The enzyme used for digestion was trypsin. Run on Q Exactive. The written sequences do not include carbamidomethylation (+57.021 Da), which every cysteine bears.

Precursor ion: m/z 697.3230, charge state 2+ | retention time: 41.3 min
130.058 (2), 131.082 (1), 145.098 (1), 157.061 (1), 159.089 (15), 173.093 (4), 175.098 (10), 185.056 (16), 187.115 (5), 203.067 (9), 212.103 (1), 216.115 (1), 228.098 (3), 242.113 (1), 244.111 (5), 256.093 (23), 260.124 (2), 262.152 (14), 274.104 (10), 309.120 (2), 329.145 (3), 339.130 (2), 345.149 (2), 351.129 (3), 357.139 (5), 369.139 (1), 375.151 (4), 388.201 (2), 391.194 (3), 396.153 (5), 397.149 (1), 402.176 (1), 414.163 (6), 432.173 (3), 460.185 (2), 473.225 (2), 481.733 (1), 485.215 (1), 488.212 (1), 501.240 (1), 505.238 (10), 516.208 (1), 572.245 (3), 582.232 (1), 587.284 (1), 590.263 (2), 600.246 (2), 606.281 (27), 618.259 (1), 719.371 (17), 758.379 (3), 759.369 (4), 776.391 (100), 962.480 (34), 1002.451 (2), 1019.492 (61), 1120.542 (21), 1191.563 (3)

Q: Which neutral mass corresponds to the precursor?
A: It comes to 1392.631 Da, via (m/z − 1.00728) × 2.

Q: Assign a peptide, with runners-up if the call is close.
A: DSATGWGLTNESR (high, 99%)

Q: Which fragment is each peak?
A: 776.391 = y7, 1019.492 = y9, 962.480 = y8, 606.281 = y5, 256.093 = b3-H2O, 1120.542 = y10, 719.371 = y6, 185.056 = b2-H2O, 262.152 = y2, 274.104 = b3, 505.238 = y4, 203.067 = b2, 414.163 = b5-H2O, 357.139 = b4-H2O, 244.111 = internal-GW, 375.151 = b4, 173.093 = internal-AT, 759.369 = y7-NH3, 432.173 = b5, 758.379 = y7-H2O, 391.194 = y3, 260.124 = internal-SAT, 473.225 = y8-NH3++, 600.246 = b6-H2O, 618.259 = b6, 402.176 = internal-TGWG, 216.115 = internal-GW-CO, 587.284 = y11-H2O++, 242.113 = internal-SAT-H2O, 488.212 = y4-NH3, 501.240 = y9-H2O++, 145.098 = internal-AT-CO

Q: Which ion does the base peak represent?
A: m/z 776.391: y7, the last 7 residues (GLTNESR), charge 1+.

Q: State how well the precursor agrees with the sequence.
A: Referenced to the computed m/z of 697.3208, the error is +3.2 ppm.

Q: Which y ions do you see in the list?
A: y2, y3, y4, y5, y6, y7, y8, y9 and y10.